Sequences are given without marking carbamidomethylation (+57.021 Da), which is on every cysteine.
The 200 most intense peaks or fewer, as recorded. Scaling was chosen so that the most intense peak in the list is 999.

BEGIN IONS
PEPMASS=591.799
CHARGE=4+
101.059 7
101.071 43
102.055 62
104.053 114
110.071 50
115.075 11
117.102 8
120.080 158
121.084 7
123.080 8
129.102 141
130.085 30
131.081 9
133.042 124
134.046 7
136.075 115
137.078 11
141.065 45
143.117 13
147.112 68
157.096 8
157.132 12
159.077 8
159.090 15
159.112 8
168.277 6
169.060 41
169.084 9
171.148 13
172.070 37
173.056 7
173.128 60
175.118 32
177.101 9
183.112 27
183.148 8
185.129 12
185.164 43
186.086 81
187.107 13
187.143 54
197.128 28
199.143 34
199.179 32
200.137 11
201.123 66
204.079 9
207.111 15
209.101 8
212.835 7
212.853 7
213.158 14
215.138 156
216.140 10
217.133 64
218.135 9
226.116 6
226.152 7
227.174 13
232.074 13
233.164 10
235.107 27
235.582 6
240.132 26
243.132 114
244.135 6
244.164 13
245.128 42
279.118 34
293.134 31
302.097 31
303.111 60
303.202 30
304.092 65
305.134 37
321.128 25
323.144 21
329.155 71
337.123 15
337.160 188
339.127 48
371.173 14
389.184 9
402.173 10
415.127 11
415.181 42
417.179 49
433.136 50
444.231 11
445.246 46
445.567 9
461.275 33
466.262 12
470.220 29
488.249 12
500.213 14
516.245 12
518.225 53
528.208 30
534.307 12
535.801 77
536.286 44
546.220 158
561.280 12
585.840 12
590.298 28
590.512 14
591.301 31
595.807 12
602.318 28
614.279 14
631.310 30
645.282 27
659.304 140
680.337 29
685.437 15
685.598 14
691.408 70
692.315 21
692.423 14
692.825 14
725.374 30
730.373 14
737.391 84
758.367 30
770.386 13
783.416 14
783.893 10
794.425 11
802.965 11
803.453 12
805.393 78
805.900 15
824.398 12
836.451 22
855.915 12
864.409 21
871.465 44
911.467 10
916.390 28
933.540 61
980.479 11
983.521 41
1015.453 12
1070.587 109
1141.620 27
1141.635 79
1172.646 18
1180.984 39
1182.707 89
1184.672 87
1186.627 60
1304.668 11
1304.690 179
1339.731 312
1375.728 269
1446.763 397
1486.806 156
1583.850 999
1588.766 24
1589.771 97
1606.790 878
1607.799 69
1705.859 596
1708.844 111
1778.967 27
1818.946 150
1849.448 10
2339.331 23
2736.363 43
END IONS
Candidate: IEGDMIVCAAYAHELPKYGVK
Reliability: confident
Lower-ranked matches: nothing close
Modifications: only the fixed ones | Molecular formula: C106H166N26O31S2 | Theoretical neutral mass: 2363.1654 Da | Intensity explained: 52% | Bond coverage: 15 of 20 | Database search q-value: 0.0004 | Precursor neutral mass: 2363.167 Da | Order not shown by the fragments: I1-E2, G3-D4, E14-L15, P16-K17, G19-V20
Explained peaks:
102.06 → E immonium
104.05 → M immonium
110.07 → H immonium
129.10 → y1-H2O
130.09 → y1-NH3
133.04 → C(cam) immonium
134.05 → C(cam) immonium M+1
136.08 → Y immonium
137.08 → Y immonium M+1
147.11 → y1
157.10 → internal-GV
173.06 → internal-GD
185.16 → internal-IV-CO
204.08 → internal-CA-CO
207.11 → internal-AY-CO
209.10 → internal-AH
213.16 → internal-IV
215.14 → a2
216.14 → a2 M+1
226.15 → internal-PK
232.07 → internal-CA
235.11 → internal-AY
243.13 → b2
244.14 → b2 M+1
245.13 → internal-MI
302.10 → internal-EGD
303.11 → internal-CAA
303.20 → y3
304.09 → internal-GDM
415.18 → b4
417.18 → internal-GDMI
433.14 → internal-EGDM
466.26 → y4
518.23 → a5
528.21 → b5-H2O
535.80 → y9^2
546.22 → b5
631.31 → a6
659.30 → b6
691.41 → y6
730.37 → a7
758.37 → b7
933.54 → y8
1070.59 → y9
1141.64 → y10
1304.69 → y11
1375.73 → y12
1446.76 → y13
1588.77 → y14-H2O
1589.77 → y14-NH3
1606.79 → y14
1607.80 → y14 M+1
1705.86 → y15
1818.95 → y16

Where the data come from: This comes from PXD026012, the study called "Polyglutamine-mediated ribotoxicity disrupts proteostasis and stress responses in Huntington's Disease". The study's record names Homo sapiens and Mus musculus. Sample conditions: method: HCD, Orbitrap MS/MS peak list (MaxQuant). Protein digestion was performed with trypsin. Charge deconvolution was applied to those fragments whose charge was readable.